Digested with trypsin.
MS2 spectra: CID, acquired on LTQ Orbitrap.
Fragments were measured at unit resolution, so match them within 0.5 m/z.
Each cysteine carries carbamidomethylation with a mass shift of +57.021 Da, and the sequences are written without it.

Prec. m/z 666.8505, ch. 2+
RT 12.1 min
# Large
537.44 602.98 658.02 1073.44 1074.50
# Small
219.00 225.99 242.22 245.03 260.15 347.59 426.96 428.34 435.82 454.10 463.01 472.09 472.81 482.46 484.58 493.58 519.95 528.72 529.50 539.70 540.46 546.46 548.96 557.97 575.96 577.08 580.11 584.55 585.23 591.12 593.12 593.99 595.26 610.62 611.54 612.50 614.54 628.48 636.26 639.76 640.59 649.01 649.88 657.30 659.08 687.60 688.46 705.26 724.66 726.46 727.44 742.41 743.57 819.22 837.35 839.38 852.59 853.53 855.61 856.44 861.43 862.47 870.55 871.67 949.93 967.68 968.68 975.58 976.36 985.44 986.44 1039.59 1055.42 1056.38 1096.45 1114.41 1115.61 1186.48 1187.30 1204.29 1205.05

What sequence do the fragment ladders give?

Precursor m/z = 666.8505, charge = 2+, neutral mass = 1331.686 Da.

y series (read from the C-terminus; start 19.018, water plus a proton):
y2 260.15: +241.13 = tentatively K/Q + L/I, order unknown
y4 472.09: +211.94 = tentatively D + P, or L/I + V, order unknown
y5 628.48: +156.39 = R
y6 742.41: +113.93 = N
y7 870.55: +128.14 = K/Q
y8 985.44: +114.89 = D
y9 1114.41: +128.97 = E
Subtracting the last y ion from MH+: 218.28 = tentatively A + F, or A + M(+15.99), or M + S, order unknown

b series, N-terminal end first, starting from the mass of a proton (1.007):
b2 219.00: +217.99 = tentatively A + F, or A + M(+15.99), or M + S, order unknown
b4 463.01: +244.01 = tentatively D + E, or F + P, or L/I + M, or M(+15.99) + P, order unknown
b5 591.12: +128.11 = K/Q
b6 705.26: +114.14 = N
b7 861.43: +156.17 = R
b9 1073.44: +212.01 = tentatively D + P, or L/I + V, order unknown
b10 1186.48: +113.04 = L/I
Last b ion to whole peptide (MH+, less water): 128.20 = K/Q

Combined: [217.99]ED(K/Q)NR[212.01]L(K/Q). These steps give only the mass of each gap. Read L as L or I.

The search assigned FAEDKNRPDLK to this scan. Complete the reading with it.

FA accounts for the 217.99 gap (calc. 218.106).
PD accounts for the 212.01 gap (calc. 212.080).
The peptide's calculated mass is 1331.683 Da.

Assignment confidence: very strong, 99%
Peaks accounted for: 219.00 b2, 242.22 y2-H2O, 260.15 y2, 435.82 y7^2, 463.01 b4, 472.09 y4, 493.58 y8^2, 537.44 b9^2, 557.97 y9^2, 591.12 b5, 628.48 y5, 658.02 precursor-H2O^2, 705.26 b6, 742.41 y6, 743.57 y6+i, 853.53 y7-NH3, 861.43 b7, 862.47 b7+i, 870.55 y7, 871.67 y7+i, 985.44 y8, 986.44 y8+i, 1055.42 b9-H2O, 1056.38 b9-NH3, 1073.44 b9, 1074.50 b9+i, 1114.41 y9, 1186.48 b10, 1187.30 b10+i